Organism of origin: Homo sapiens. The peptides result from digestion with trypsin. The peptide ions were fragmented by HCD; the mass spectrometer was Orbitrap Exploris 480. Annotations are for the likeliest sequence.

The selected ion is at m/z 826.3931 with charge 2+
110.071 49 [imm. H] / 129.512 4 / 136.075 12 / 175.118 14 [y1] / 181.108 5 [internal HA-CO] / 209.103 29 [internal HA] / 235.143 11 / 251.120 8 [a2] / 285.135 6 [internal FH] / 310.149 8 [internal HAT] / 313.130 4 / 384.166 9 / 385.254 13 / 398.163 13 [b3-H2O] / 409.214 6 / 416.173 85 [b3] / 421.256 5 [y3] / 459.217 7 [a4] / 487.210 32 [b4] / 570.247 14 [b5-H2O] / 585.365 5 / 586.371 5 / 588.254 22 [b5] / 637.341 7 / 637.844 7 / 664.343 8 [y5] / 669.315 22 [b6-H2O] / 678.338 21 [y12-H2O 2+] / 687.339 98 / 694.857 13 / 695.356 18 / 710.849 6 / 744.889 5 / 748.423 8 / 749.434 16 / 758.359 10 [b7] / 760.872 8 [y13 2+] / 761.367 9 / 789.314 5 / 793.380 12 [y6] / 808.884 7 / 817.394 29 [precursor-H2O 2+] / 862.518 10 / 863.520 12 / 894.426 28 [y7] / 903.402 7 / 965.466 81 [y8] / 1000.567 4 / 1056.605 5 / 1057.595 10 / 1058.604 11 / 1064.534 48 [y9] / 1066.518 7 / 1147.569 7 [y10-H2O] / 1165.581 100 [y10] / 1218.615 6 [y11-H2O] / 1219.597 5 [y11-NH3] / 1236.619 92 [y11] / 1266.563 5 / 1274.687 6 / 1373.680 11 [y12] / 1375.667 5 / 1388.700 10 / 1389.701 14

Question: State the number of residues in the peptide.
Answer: Its length is 14 residues.

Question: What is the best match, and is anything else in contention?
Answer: MFHATVATENEVFR
Est. probability: 0.99

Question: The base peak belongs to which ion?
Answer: Ion: y10. m/z: 1165.581. Corresponds to the last 10 residues (TVATENEVFR), charge 1+.